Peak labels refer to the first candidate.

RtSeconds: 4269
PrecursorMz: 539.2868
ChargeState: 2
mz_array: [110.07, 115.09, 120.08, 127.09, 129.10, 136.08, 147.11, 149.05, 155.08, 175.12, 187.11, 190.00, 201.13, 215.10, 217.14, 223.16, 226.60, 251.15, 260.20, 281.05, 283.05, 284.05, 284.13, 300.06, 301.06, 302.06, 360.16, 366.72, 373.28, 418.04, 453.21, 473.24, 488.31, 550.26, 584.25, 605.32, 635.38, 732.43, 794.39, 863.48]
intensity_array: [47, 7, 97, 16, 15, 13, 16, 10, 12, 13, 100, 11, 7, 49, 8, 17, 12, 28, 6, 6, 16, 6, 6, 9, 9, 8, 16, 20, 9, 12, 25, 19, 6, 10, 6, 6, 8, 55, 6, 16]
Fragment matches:
* 147.11 = y1
* 260.20 = y2
* 373.28 = y3
* 488.31 = y4
* 635.38 = y5
* 732.43 = y6
* 366.72 = y6^2
* 863.48 = y7
* 215.10 = b2
* 129.10 = y1-18
* 187.11 = a2
* 360.16 = internal PFD
* 473.24 = internal PFDL
* 120.08 = imm. F
Leading candidate: DVMPFDLLK [99%]
Modified residues: none | Mass error: +1.3 ppm | Explained intensity: 57%

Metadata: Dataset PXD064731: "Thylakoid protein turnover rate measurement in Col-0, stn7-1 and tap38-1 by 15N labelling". The sample under study is from Arabidopsis thaliana. Digestion of the proteins employed trypsin. The fragmentation method was HCD, and the measurements were made on Orbitrap Exploris 240.